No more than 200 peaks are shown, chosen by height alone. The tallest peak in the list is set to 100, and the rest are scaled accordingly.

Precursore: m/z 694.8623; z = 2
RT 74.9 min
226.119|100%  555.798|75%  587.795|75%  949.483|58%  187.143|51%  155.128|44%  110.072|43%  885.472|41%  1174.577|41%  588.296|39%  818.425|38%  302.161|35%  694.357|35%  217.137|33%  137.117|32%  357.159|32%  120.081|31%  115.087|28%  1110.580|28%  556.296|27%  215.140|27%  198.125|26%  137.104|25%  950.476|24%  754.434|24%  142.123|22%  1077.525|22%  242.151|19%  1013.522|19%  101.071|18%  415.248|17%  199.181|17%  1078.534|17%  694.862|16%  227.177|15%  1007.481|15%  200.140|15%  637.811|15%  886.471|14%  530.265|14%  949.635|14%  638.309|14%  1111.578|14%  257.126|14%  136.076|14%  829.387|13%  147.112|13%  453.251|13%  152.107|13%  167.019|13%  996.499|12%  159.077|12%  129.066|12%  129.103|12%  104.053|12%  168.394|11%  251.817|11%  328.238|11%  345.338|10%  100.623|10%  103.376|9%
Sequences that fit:
1. LTPQMFQQLM(+15.99)K(+8.01) (firm, 99%)
PTMs: oxidation on M10 and a heavy SILAC label on K11 | Chemical formula: C55[13C]6H101N13[15N]2O17S2 | Theoretical neutral mass: 1387.7083 Da | Error: +1.2 ppm | Matched intensity: 55% | Taxon: Homo sapiens | Order not fixed by the main ion series: L1-T2, F6-Q8
Fragment matches: imm Q at 101.071, imm M at 104.053, imm F at 120.081, y1-H2O+ at 137.117, y1+ at 155.128, a2+ at 187.143, b2+ at 215.140, y2+ at 302.161, int PQM at 357.159, y3+ at 415.248, y9-CH4SO++ at 555.798, y9-CH4SO++ isotope at 556.296, y9++ at 587.795, y9++ isotope at 588.296, precursor++ at 694.862, y6-CH4SO+ at 754.434, y6+ at 818.425, b7-NH3+ at 829.387, y7-CH4SO+ at 885.472, y7-CH4SO+ isotope at 886.471, y7+ at 949.483, y8+ at 1077.525, y8+ isotope at 1078.534, y9-CH4SO+ at 1110.580, y9-CH4SO+ isotope at 1111.578, y9+ at 1174.577

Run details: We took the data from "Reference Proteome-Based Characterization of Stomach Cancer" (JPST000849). Derived from Homo sapiens. Sample conditions: strain: SNU-1; material: cells; health: stomach cancer; fraction: fraction 7. Digestion: trypsin. Tandem mass spectra were obtained on Q Exactive by means of HCD fragmentation.